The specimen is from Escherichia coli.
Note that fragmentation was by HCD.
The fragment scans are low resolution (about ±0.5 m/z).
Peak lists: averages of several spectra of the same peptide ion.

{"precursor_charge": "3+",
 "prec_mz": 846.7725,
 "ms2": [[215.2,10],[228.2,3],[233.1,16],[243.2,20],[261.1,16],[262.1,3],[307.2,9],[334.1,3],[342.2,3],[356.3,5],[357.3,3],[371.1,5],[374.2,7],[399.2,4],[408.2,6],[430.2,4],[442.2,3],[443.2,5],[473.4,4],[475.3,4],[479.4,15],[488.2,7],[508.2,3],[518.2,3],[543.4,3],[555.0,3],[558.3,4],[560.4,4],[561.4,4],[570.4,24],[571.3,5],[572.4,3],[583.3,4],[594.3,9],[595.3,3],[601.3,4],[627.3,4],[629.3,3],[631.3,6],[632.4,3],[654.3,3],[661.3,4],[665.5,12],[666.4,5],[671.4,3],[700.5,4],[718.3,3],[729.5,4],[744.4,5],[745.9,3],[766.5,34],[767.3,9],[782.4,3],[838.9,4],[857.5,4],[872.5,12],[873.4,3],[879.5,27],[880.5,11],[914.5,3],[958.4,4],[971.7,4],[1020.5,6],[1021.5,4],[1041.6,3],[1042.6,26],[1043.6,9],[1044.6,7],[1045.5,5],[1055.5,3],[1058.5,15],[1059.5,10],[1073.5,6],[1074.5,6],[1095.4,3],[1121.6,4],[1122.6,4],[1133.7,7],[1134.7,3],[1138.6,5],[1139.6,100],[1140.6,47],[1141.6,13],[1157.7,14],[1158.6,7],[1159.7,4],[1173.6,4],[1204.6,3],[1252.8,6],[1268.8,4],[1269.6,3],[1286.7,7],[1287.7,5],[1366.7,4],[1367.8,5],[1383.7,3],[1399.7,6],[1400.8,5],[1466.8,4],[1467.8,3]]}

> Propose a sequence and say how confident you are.
IELSSAQQTDVNL(+6.02)PYITADATGPK
Confidence in the match: 0.99

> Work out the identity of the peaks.
y5	473.4
y11	1133.7
y12	1252.8
y13	1366.7
b2	243.2
b3	356.3
b4	443.2
b6	601.3
b7	729.5
b8	857.5
b9	958.4
b10	1073.5
b12	1286.7
y6-H2O	570.4
b10-H2O	1055.5
a2	215.2
y11 isotope	1134.7
b12 isotope	1287.7

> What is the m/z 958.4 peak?
The m/z 958.4 peak is b9, meaning the first 9 residues (IELSSAQQT), charge 1+.